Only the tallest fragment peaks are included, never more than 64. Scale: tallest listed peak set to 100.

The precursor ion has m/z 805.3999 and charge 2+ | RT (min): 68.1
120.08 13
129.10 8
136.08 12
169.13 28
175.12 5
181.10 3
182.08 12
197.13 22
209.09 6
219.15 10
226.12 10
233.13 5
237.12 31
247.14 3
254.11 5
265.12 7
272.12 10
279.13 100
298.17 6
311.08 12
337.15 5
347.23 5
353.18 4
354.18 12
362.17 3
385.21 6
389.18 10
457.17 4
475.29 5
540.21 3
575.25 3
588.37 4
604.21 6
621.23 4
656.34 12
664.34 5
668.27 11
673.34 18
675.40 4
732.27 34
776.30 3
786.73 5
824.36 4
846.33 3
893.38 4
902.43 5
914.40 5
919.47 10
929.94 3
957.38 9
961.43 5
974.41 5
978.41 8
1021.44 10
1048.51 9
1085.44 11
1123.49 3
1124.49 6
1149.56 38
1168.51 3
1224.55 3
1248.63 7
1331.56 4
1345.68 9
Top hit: TYPVTEDESLQSLK
Certainty: firm
Close rivals: none in contention
Molecular formula: C70H112N16O27; Precursor error: -1.9 ppm; Intensity explained: 27%; Backbone bonds with an ion: 9 of 13; From protein: Inhibitor of nuclear factor kappa-B kinase subunit beta (IKBKB, O14920); Position in protein: 324-337; Observed mass: 1608.785 Da; Cleavage: one end was not made by the enzyme
Peak labels: {"129.10": "y1-H2O", "136.08": "imm(Y)", "237.12": "a2", "265.12": "b2", "298.17": "PVT internal", "347.23": "y3", "475.29": "y4", "588.37": "y5", "664.34": "y12-H2O^2+", "673.34": "y12^2+", "675.40": "y6", "919.47": "y8", "1048.51": "y9", "1149.56": "y10", "1248.63": "y11", "1345.68": "y12"}

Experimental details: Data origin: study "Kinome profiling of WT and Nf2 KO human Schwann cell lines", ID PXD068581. The sample was taken from Homo sapiens. The sample: strain: hTERT ipn02.3 2lambda Schwann cell line; material: cultured Schwann cells; genotype: NF2 knockout; clone: NF2 knockout clone 3; medium: DMEM with 10% fetal bovine serum; extract: multiplexed kinase inhibitor bead (MIB) enrichment. enzyme=trypsin. For these measurements the instrument was Q Exactive HF and fragmentation was done by HCD.